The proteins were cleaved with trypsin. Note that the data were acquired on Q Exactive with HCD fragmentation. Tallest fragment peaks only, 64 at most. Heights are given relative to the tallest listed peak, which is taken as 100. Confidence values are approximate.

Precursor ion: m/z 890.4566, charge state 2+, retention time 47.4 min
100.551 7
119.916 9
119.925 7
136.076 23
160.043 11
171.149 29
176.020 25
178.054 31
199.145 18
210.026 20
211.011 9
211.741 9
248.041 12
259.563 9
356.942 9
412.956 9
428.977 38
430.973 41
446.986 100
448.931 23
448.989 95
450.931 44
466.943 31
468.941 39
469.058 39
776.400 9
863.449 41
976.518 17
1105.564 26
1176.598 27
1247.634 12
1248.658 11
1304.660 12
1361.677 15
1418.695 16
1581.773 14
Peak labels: 776.400 is y7, 863.449 is y8, 976.518 is y9, 1105.564 is y10, 1176.598 is y11, 1247.634 is y12, 1304.660 is y13, 1361.677 is y14, 1418.695 is y15, 1581.773 is y16, 199.145 is b2, 171.149 is a2, 136.076 is imm Y
Peptide candidates: {"VVYGGGAAEISC(cam)SLAVAR": "99%"}
PTMs: carbamidomethylation on C12
Molecular formula: C76H126N22O25S
Precursor mass error: +0.1 ppm
Intensity explained: 29%
Backbone bonds with an ion: 10 of 17
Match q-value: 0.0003
Measured neutral mass: 1778.899 Da
Residues the ladder does not order: C12-R18